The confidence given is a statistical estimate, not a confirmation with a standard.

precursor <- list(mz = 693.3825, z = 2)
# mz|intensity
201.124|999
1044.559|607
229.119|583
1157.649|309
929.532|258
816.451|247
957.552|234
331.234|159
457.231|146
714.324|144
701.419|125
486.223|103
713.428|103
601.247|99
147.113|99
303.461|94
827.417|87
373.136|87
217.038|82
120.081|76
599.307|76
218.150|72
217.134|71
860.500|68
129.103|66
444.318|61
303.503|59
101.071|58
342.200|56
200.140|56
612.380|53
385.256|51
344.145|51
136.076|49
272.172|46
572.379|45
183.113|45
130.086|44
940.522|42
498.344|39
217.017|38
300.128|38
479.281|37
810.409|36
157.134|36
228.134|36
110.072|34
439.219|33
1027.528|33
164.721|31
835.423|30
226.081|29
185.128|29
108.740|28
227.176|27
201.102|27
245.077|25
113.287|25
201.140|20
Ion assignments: 101.07 imm(Q); 129.10 y1-H2O; 130.09 y1-NH3; 147.11 y1; 157.13 LA-CO internal; 185.13 LA internal; 200.14 y2-H2O; 201.12 a2; 201.14 y2-H2O M+1; 218.15 y2; 227.18 II internal; 229.12 b2; 245.08 DE internal; 331.23 y3; 342.20 b3; 344.15 DLD internal; 373.14 DEQ internal; 439.22 b4-H2O; 444.32 y4; 457.23 b4; 486.22 LDEQ internal; 572.38 y5; 701.42 y6; 816.45 y7; 929.53 y8; 1027.53 y9-NH3; 1044.56 y9; 1157.65 y10
Proposed peptide: DIIDLDEQILAK (confidence 0.99)
PTMs: none
Theoretical neutral mass: 1384.7450 Da
Backbone bonds with an ion: 10 of 11
Observed mass: 1384.750 Da
Order taken from the database: D1-I2

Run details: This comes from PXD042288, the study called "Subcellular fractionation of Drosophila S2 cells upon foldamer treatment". Species sampled: Drosophila melanogaster. Experimental condition: material: cultured cells; medium: Schneider's Drosophila medium; time: 48 h. Peptides were generated by digestion with trypsin. How were the spectra acquired? On Q Exactive HF, using HCD.